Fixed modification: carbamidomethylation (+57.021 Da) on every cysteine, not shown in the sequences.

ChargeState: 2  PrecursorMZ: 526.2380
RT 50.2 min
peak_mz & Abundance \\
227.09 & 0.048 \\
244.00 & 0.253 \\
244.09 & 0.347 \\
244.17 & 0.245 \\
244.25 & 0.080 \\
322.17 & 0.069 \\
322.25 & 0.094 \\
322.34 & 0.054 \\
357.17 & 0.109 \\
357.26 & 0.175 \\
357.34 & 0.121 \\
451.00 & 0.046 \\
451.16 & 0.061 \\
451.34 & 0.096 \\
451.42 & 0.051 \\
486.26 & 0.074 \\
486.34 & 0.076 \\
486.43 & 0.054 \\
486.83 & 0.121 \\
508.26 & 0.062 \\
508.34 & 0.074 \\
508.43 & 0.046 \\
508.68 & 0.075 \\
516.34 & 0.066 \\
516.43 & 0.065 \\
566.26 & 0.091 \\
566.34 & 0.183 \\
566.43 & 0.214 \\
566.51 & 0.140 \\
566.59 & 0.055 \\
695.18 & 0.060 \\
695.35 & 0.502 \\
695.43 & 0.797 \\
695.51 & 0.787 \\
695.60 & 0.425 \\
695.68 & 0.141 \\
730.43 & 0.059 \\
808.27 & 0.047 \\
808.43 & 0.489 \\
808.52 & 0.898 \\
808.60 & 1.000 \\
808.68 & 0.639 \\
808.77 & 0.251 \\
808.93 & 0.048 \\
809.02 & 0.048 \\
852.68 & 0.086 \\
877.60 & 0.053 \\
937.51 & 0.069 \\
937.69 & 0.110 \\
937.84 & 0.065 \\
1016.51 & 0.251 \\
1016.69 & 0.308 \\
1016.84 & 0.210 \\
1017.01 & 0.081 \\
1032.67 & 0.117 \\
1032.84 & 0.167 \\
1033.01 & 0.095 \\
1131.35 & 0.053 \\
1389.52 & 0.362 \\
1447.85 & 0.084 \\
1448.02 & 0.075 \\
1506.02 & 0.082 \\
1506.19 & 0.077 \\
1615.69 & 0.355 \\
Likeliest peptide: DQIEDEFR
Certainty: fairly high
Backbone bonds with an ion: 6 of 7
From protein: Threonine--tRNA ligase (thrS, A0AAE2EIW6)
Observed mass: 1050.461 Da
Interpreted peaks: y2+ 322.25, y3+ 451.34, y4+ 566.43, y5+ 695.43, y6+ 808.60, b2+ 244.09, b3+ 357.26, b4+ 486.34, b6+ 730.43, b7+ 877.60, b2-NH3+ 227.09

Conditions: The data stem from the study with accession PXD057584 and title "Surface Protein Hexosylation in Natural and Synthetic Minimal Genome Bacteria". Species listed for the study: Mycoplasmoides genitalium G37 and Mycoplasma mycoides subsp. capri str. GM12. Recorded for this sample: strain: JCVI-Syn3A; material: membrane-enriched cell fraction; genotype: synthetic minimal genome; medium: SP4 medium with 3 mg/mL maltose; time: stationary phase; extract: trypsin/Lys-C digest, C18 cleanup. enzyme=trypsin. Instrument for these spectra: LTQ Orbitrap Velos Pro. MS2 resolution: low (0.5 m/z tolerance).